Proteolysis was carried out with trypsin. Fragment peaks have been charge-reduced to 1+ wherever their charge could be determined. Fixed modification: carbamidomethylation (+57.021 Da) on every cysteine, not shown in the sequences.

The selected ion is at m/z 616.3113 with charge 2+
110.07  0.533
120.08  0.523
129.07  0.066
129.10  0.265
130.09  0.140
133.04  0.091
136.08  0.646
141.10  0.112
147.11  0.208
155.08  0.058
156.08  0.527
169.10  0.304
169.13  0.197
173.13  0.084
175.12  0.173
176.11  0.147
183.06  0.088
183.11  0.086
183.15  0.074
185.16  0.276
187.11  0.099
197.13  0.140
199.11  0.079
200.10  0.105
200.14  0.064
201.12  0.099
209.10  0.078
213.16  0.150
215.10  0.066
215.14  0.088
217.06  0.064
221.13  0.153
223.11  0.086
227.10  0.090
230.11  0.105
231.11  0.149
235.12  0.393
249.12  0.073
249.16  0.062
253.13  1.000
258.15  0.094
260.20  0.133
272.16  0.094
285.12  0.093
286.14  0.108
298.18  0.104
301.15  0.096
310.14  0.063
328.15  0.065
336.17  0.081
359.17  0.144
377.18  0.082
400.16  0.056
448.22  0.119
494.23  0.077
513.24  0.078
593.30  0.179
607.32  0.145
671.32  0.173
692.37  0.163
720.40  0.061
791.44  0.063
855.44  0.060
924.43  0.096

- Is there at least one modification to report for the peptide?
  Yes. Mods: oxidation on M9.

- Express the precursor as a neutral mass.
  Result 1230.608 Da; calc: (m/z − 1.00728) × 2.

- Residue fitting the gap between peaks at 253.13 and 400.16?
  It works out to 147.03, which fits methionine (M) with oxidation (residue mass 147.04).

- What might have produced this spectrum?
  FTQAISALM(ox)PH
Confidence: 99%
Other possibilities: none

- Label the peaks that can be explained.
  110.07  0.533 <H immonium>
120.08  0.523 <F immonium>
129.07  0.066 <?>
129.10  0.265 <?>
130.09  0.140 <?>
133.04  0.091 <?>
136.08  0.646 <?>
141.10  0.112 <?>
147.11  0.208 <?>
155.08  0.058 <?>
156.08  0.527 <y1>
169.10  0.304 <?>
169.13  0.197 <?>
173.13  0.084 <?>
175.12  0.173 <?>
176.11  0.147 <?>
183.06  0.088 <?>
183.11  0.086 <?>
183.15  0.074 <?>
185.16  0.276 <?>
187.11  0.099 <?>
197.13  0.140 <?>
199.11  0.079 <?>
200.10  0.105 <?>
200.14  0.064 <?>
201.12  0.099 <?>
209.10  0.078 <?>
213.16  0.150 <?>
215.10  0.066 <?>
215.14  0.088 <?>
217.06  0.064 <?>
221.13  0.153 <a2>
223.11  0.086 <?>
227.10  0.090 <?>
230.11  0.105 <?>
231.11  0.149 <b2-H2O>
235.12  0.393 <y2-H2O>
249.12  0.073 <b2>
249.16  0.062 <?>
253.13  1.000 <y2>
258.15  0.094 <?>
260.20  0.133 <?>
272.16  0.094 <int. AIS>
285.12  0.093 <?>
286.14  0.108 <?>
298.18  0.104 <?>
301.15  0.096 <int. TQA>
310.14  0.063 <?>
328.15  0.065 <?>
336.17  0.081 <y6^2>
359.17  0.144 <b3-H2O>
377.18  0.082 <b3>
400.16  0.056 <y3>
448.22  0.119 <b4>
494.23  0.077 <?>
513.24  0.078 <?>
593.30  0.179 <?>
607.32  0.145 <y6-CH4SO>
671.32  0.173 <y6>
692.37  0.163 <?>
720.40  0.061 <y7-CH4SO>
791.44  0.063 <y8-CH4SO>
855.44  0.060 <y8>
924.43  0.096 <?>

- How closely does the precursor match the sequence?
  The m/z calculates to 616.3106, so the error is +1.1 ppm.